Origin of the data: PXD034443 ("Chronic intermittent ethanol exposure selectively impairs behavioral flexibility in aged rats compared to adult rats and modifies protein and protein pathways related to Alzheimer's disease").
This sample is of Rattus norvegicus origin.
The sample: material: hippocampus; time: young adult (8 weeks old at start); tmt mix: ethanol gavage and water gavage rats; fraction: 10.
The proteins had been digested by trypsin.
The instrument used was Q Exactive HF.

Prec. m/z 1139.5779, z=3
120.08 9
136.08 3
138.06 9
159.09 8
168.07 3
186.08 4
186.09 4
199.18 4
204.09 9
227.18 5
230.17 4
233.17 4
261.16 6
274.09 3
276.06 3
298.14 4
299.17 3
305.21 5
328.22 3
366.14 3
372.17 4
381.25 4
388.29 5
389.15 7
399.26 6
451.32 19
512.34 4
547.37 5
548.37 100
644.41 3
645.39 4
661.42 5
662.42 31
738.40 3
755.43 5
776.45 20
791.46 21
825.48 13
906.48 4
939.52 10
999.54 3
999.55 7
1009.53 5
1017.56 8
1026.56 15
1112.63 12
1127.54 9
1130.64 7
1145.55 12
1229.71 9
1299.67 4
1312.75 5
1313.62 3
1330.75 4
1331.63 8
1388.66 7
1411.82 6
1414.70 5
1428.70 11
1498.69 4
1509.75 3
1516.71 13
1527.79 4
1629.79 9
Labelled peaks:
451.32 → y(1) +K[TMTpro]
548.37 → y(2) +P
662.42 → y(3) +N
825.48 → y(4) +Y
939.52 → y(5) +N
1026.56 → y(6) +S
1299.67 → y(8) +C[Carbamidomethyl]L
1414.70 → y(9) +D
1527.79 → y(10) +L
227.18 → b(2) +LL
328.22 → b(3) +T
399.26 → b(4) +A
512.34 → b(5) +L
755.43 → b(7) +NE
1145.55 → b(10) +C[Carbamidomethyl]TE
1331.63 → b(11) +W
1388.66 → b(12) +G
1516.71 → b(13) +Q
1629.79 → b(14) +I
644.41 → y(3)-H2O
645.39 → y(3)-NH3
1009.53 → y(6)-NH3
381.25 → b(4)-H2O
738.40 → b(7)-NH3
1127.54 → b(10)-H2O
1313.62 → b(11)-H2O
1498.69 → b(13)-H2O
199.18 → a(2)
186.09 → GQ internal
233.17 → IF-CO internal
261.16 → IF internal
276.06 → DC[Carbamidomethyl] internal
299.17 → ALN internal
372.17 → WGQ internal
389.15 → LDC[Carbamidomethyl] internal
120.08 → imm F
136.08 → imm Y
159.09 → imm W
305.21 → whole tag
Suggested sequence: LLTALNEC[Carbamidomethyl]TEWGQIFILDC[Carbamidomethyl]LSNYNPK[TMTpro]
P(correct): 0.99
Modifications: carbamidomethylation on C8, carbamidomethylation on C19 and a TMTpro tag on K26 | Molecular formula: C147[13C]7H239N35[15N]2O46S2 | Calculated monoisotopic mass: 3415.7117 Da | Mass error: +0.1 ppm | Share of listed intensity explained: 68% | Bonds covered: 19 of 25 | Neutral mass: 3415.712 Da